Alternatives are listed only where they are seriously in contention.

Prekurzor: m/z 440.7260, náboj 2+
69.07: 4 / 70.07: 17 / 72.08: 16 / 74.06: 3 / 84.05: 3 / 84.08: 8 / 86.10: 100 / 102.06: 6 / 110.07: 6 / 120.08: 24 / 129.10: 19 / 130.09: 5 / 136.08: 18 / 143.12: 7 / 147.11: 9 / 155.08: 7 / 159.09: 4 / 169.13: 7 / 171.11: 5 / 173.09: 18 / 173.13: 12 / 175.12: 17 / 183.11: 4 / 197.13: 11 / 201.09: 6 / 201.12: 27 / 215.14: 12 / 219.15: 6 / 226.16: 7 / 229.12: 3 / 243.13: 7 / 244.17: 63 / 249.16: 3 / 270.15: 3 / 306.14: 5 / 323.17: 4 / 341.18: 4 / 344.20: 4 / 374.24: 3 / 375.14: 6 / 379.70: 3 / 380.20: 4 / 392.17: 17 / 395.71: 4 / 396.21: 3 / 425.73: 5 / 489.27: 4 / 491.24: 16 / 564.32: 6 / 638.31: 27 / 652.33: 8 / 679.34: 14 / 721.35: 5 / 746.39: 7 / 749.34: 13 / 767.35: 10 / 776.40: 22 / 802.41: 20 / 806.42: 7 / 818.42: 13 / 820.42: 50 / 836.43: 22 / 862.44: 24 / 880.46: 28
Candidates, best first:
1. IT[+27.9949]FVC[+57.0215]GR (medium, 65%)
2. [+27.9949]-ITFVC[+57.0215]GR (very low, 20%)
These differ only in where the modification sits.
Taxon: Sordaria macrospora
Assignments, taking the likeliest candidate: {"L/I immonium": 86.10, "y5": 638.31, "F immonium": 120.08, "y3": 392.17, "y1": 175.12, "V immonium": 72.08, "y4": 491.24, "y6-H2O": 749.34, "a2": 215.14, "y6": 767.35, "b2": 243.13, "y3-NH3": 375.14, "b4": 489.27}

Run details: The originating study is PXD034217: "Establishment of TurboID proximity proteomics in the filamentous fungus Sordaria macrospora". The sample comes from Sordaria macrospora. Conditions of this sample: material: mycelium; medium: Sordaria Westergaard's medium with 50 nM biotin and 40 mg/L arginine; time: 4 days growth; treatment: biotin boost 10 µM, 30 min; extract: biotin affinity purification (Strep-Tactin). Proteolytic enzyme: trypsin. Spectra were acquired on Q Exactive HF. The software merged each recognised isotope cluster into one peak at charge 1.